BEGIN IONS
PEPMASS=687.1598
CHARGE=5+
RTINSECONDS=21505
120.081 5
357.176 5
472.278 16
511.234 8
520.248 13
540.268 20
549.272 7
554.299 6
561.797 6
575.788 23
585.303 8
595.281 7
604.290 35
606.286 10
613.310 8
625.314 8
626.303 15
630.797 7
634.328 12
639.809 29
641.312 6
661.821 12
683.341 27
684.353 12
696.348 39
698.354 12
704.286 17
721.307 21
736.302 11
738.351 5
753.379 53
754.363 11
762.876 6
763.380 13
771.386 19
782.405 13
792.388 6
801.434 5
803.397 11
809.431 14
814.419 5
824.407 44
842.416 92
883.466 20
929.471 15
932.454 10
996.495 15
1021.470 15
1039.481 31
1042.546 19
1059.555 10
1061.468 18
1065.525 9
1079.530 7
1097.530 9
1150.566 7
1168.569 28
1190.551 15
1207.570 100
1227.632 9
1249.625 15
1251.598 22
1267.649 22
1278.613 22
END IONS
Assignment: LQSHFASAPGTAVQEVFLLLAPAPTFNQPVEK, carrying an aluminium ion in place of three protons (+23.958 Da) at an undetermined site (prob. 40%); or another sequence or form (prob. 60%)
Precursor neutral mass: 3430.763 Da
Peak assignments: [(842.416, "b8"), (753.379, "b7-H2O"), (824.407, "b8-H2O"), (1168.569, "b12"), (575.788, "b12-H2O++"), (1267.649, "b13"), (1251.598, "y11"), (721.307, "y6-NH3"), (540.268, "b11-H2O++"), (771.386, "b7"), (1249.625, "b13-H2O"), (626.303, "y11++"), (996.495, "b10"), (634.328, "b13++"), (698.354, "b14++"), (661.821, "y12++"), (684.353, "b6"), (803.397, "b16-H2O++"), (754.363, "b7-NH3"), (606.286, "y5-H2O"), (1097.530, "b11"), (625.314, "b13-H2O++"), (613.310, "b5"), (549.272, "b11++"), (1150.566, "b12-H2O"), (1079.530, "b11-H2O"), (762.876, "b15++"), (554.299, "internal-PGTAVQ"), (738.351, "y6"), (357.176, "internal-VQE"), (814.419, "a8"), (120.081, "Imm-F")]

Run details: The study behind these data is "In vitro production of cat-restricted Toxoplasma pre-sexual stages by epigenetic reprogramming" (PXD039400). Organisms in this study: Homo sapiens and Toxoplasma gondii RH. Conditions of this sample: strain: RH AP2XII-1 mAID / AP2XI-2 mAID; material: infected human foreskin fibroblast cells; genotype: AP2XII-1 and AP2XI-2 conditional double knockdown (auxin-inducible degron); treatment: indole-3-acetic acid (AP2 depletion); time: 48 h; medium: DMEM with 10% fetal bovine serum. Protease for the digest: trypsin. The spectra were recorded on Q Exactive HF.